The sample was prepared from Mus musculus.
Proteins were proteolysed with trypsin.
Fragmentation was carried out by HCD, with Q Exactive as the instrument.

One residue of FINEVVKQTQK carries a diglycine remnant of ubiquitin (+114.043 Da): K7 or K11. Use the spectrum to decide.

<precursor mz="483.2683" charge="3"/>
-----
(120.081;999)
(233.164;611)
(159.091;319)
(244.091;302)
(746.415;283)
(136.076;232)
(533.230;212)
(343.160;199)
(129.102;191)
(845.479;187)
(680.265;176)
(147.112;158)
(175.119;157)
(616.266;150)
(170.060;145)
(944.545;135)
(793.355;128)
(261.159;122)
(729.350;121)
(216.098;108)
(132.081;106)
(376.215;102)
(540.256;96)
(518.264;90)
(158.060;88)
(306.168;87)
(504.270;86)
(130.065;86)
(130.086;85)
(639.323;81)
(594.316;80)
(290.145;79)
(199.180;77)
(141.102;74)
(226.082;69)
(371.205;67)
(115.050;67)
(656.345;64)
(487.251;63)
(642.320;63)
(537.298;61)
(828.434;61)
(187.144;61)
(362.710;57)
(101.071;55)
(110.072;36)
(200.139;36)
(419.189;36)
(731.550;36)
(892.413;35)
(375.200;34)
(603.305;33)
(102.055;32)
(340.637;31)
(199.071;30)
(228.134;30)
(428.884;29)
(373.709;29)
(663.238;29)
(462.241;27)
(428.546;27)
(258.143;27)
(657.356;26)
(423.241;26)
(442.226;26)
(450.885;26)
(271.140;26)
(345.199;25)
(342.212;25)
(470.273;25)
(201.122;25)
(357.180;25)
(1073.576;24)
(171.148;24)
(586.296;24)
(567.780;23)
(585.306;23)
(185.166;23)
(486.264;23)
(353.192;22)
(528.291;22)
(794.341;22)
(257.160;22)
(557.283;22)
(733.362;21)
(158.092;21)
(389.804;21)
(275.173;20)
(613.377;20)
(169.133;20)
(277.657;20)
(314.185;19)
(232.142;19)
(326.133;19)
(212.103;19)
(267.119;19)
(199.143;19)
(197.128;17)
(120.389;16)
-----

What is seen for y(1) at 147.112, y(3) at 376.215 and y(4) at 504.270 fits K7 and does not fit K11. The residue carrying it is K7: FINEVVK[+114.0429]QTQK.

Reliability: 99%
Ions assigned: 120.081 (imm. F), 233.164 (a(2)), 746.415 (y(5)), 343.160 (int(NEV)), 129.102 (y(1)-H2O), 845.479 (y(6)), 147.112 (y(1)), 944.545 (y(7)), 261.159 (b(2)), 376.215 (y(3)), 504.270 (y(4)), 130.086 (y(1)-NH3), 594.316 (y(9)(2+)), 487.251 (y(4)-NH3), 537.298 (y(8)(2+)), 101.071 (imm. Q), 375.200 (b(3)), 603.305 (b(5)), 102.055 (imm. E), 373.709 (y(5)(2+)), 258.143 (y(2)-NH3), 423.241 (y(6)(2+)), 442.226 (int(NEVV)), 1073.576 (y(8)), 586.296 (b(5)-NH3), 585.306 (b(5)-H2O), 486.264 (y(4)-H2O), 528.291 (y(8)-H2O(2+)), 257.160 (y(2)-H2O), 275.173 (y(2))